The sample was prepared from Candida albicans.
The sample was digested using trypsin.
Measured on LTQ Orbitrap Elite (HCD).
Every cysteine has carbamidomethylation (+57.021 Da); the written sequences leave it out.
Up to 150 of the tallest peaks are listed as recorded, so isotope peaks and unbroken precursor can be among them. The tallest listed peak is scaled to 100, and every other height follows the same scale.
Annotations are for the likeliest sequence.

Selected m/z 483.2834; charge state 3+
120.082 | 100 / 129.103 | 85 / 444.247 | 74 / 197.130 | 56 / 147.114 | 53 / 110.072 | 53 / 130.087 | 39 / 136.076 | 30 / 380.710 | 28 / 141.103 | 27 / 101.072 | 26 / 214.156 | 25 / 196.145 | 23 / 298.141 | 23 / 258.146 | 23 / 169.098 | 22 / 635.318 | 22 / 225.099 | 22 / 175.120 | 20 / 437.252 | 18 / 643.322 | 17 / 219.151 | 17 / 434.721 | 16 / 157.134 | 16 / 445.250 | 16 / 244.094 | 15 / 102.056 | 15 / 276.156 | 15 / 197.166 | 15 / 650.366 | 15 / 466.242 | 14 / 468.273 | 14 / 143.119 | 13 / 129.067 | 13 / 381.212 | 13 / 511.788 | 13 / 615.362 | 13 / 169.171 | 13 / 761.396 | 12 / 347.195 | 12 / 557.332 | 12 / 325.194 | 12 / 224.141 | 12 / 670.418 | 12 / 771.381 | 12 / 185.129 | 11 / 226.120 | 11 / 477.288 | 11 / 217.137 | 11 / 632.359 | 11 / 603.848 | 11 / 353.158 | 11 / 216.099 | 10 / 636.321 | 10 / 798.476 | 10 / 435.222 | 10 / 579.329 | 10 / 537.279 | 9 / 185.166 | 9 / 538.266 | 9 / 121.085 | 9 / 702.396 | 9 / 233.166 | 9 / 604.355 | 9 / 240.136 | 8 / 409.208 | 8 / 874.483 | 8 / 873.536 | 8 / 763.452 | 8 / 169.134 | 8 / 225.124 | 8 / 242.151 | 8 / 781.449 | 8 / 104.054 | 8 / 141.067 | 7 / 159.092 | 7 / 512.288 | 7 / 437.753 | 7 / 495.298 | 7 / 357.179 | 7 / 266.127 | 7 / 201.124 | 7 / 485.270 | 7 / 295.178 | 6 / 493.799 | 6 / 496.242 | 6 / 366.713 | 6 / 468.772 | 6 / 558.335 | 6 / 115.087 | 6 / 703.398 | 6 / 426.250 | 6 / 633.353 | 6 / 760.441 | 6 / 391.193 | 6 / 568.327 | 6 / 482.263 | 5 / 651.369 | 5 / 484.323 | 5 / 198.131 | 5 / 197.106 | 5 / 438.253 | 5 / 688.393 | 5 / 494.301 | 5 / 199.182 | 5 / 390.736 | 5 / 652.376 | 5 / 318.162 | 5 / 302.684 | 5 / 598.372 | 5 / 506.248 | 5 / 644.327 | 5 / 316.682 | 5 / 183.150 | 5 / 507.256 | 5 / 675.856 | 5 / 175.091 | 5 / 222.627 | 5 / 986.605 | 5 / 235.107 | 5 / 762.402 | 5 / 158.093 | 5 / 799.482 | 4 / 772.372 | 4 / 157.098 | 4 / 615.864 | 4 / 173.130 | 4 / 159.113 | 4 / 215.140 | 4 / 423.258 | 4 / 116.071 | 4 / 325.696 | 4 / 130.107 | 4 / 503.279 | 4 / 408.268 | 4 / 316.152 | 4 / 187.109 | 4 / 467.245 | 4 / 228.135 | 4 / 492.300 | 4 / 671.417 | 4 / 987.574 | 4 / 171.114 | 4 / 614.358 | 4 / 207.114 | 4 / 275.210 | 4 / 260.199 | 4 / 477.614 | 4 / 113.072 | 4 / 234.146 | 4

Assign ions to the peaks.
mz,ion
147.114,y1
276.156,y2
347.195,y3
444.247,y4
222.627,y4(2+)
557.332,y5
670.418,y6
798.476,y7
468.273,y8(2+)
511.788,y9(2+)
568.327,y10(2+)
603.848,y11(2+)
242.151,b2
650.366,b6
129.103,y1-H2O
130.087,y1-NH3
258.146,y2-H2O
781.449,y7-NH3
390.736,y7-H2O(2+)
503.279,y9-NH3(2+)
224.141,b2-H2O
225.124,b2-NH3
295.178,b3-H2O
495.298,b5-H2O
632.359,b6-H2O
316.682,b6-H2O(2+)
761.396,b7-NH3
380.710,b7-H2O(2+)
874.483,b8-NH3
437.252,b8-H2O(2+)
987.574,b9-NH3
493.799,b9-H2O(2+)
101.072,a1
214.156,a2
298.141,int. PAE
353.158,int. SHQ
466.242,int. LSHQ
102.056,Imm-E
110.072,Imm-H
130.107,y1-H2O M+1
381.212,b7-H2O(2+) M+1
437.753,b8-H2O(2+) M+1
438.253,b8-H2O(2+) M+2
445.250,y4 M+1
467.245,int. LSHQ M+1
468.772,y8(2+) M+1
494.301,b9-H2O(2+) M+1
512.288,y9(2+) M+1
558.335,y5 M+1
604.355,y11(2+) M+1
651.369,b6 M+1
671.417,y6 M+1
762.402,b7-NH3 M+1
799.482,y7 M+1

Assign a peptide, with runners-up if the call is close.
QLALSHQLLPAEK (99%)

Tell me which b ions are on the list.
b2 and b6.

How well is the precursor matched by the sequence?
The calculated m/z equals 483.2804; accordingly, the error equals +6.1 ppm.